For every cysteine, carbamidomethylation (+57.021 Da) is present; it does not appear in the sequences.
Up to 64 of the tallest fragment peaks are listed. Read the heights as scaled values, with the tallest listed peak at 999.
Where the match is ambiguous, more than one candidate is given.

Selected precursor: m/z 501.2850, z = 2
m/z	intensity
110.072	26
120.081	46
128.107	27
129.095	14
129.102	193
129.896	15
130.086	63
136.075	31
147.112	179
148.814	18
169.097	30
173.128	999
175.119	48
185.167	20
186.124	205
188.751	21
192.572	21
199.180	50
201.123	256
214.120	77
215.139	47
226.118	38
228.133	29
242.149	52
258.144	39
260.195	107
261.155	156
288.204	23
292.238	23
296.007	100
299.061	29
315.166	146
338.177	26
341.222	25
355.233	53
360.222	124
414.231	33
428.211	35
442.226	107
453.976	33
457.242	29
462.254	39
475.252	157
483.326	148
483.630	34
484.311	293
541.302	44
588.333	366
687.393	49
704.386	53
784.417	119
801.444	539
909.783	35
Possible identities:
#1 SINVIDVNK | 99%
Modified residues: none; Formula: C43H76N12O15; Matched intensity: 69%; Bonds covered: 7 of 8; From protein: Geranylgeranyl transferase type-2 subunit beta (RABGGTB, P53611); Position in protein: 110-118; Taxon: Homo sapiens; Measured neutral mass: 1000.555 Da
Ions assigned: 129.102: y1-H2O, 130.086: y1-NH3, 147.112: y1, 173.128: a2, 186.124: internal NV-CO, 201.123: b2, 214.120: internal NV, 228.133: internal IN, 261.155: y2, 315.166: b3, 360.222: y3, 414.231: b4, 442.226: internal NVID, 457.242: y4-H2O, 475.252: y4, 588.333: y5, 784.417: y7-NH3, 801.444: y7

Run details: The material is from Homo sapiens. The method of fragmentation was HCD.